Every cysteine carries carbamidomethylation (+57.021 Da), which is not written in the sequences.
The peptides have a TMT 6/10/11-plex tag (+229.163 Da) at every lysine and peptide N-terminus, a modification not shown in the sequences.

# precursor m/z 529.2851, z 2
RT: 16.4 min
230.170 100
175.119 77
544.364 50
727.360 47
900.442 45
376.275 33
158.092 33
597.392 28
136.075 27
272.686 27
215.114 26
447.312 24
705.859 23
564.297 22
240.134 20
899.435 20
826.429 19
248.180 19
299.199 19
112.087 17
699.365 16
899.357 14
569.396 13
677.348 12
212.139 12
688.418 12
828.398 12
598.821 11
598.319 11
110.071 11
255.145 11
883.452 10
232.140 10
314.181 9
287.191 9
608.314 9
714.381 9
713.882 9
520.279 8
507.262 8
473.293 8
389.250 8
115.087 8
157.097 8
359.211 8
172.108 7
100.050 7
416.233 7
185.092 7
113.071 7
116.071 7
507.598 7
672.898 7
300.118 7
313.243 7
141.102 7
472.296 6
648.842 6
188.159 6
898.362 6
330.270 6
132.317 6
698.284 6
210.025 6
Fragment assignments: 175.119 -> y1, 232.140 -> y2, 608.314 -> y6, 287.191 -> b1, 564.297 -> b4, 727.360 -> b5, 826.429 -> b6, 883.452 -> b7, 158.092 -> y1-NH3, 215.114 -> y2-NH3, 314.181 -> y3-NH3, 699.365 -> a5, 520.279 -> p-H2O 2+, 112.087 -> immonium R-NH3, 136.075 -> immonium Y, 230.170 -> tag ion
Top hit: GYGGYVGR
Probability correct: 0.99
Lower-ranked matches: none
Monoisotopic mass: 1056.5555 Da; Matched intensity: 42%; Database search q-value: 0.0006; Organism: Oceanidesulfovibrio marinus; Neutral mass: 1056.556 Da

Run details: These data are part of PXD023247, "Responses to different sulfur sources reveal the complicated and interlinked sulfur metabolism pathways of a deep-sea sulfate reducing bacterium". Source organism: Oceanidesulfovibrio marinus. Conditions of this sample: run type: fraction series; strain: CS1; material: cells. The protease here was trypsin. The instrument in this experiment was Q Exactive Plus; ions were fragmented by HCD.